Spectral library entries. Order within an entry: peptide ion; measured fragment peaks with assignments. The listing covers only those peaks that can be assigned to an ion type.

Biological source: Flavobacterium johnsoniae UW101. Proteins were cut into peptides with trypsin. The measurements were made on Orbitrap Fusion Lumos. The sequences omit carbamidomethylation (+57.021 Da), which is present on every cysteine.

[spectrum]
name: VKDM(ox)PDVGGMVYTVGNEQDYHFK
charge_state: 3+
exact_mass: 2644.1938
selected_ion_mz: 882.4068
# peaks
(263.0694;113) <int(DM(ox))>
(285.1347;84) <int(HF)>
(294.1820;136) <y2>
(312.1562;96) <int(PDV)>
(431.2405;209) <y3>
(523.7372;195) <b10(2+)>
(569.2524;82) <y9(2+)>
(594.3041;212) <y4>
(669.3107;85) <y11(2+)>
(709.3334;159) <y5>
(837.3915;188) <y6>
(915.4260;180) <b9>
(966.4270;92) <y7>
(982.4705;102) <b10-CH4SO>
(1046.4647;506) <b10>
(1080.4786;171) <y8>
(1081.5303;109) <b11-CH4SO>
(1120.4735;157) <y9-NH3>
(1137.4963;1000) <y9>
(1145.5336;306) <b11>
(1209.5326;89) <y21(2+)>
(1219.5465;102) <y10-NH3>
(1236.5651;256) <y10>
(1337.6118;363) <y11>
(1391.6349;104) <b13-H2O>
(1500.6792;212) <y12>
Certainty: probable